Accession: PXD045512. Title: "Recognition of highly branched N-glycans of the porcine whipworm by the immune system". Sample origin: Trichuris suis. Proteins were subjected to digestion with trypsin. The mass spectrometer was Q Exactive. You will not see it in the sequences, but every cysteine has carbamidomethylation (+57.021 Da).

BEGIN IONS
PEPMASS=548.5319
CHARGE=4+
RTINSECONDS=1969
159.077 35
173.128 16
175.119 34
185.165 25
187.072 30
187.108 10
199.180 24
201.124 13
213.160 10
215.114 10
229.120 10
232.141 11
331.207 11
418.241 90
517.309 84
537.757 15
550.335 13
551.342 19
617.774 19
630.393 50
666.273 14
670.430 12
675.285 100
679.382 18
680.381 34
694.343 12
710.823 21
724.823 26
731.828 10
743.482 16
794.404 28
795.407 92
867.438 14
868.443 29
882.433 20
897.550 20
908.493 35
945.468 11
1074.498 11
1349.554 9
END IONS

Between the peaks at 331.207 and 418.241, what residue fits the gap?
A difference of 87.034 is observed; it matches serine (S), residue mass 87.032.

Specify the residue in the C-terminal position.
The residue is arginine (R).

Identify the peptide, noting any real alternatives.
DSSKREELECDVLLVSVGR
Match probability: 0.99
Other possibilities: none found

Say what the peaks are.
175.12 -> y1, 232.14 -> y2, 331.21 -> y3, 418.24 -> y4, 517.31 -> y5, 630.39 -> y6, 743.48 -> y7, 945.47 -> b8, 1074.50 -> b9, 537.76 -> b9^2+, 617.77 -> b10^2+, 1349.55 -> b11, 675.29 -> b11^2+, 724.82 -> b12^2+, 215.11 -> y2-17, 666.27 -> b11-18^2+, 185.17 -> int. VL-28, 187.11 -> int. VS, 213.16 -> int. VL

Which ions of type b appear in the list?
b8, b9, b10, b11 and b12.

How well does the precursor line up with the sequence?
Using the theoretical m/z of 548.5310, one obtains an error of +1.6 ppm.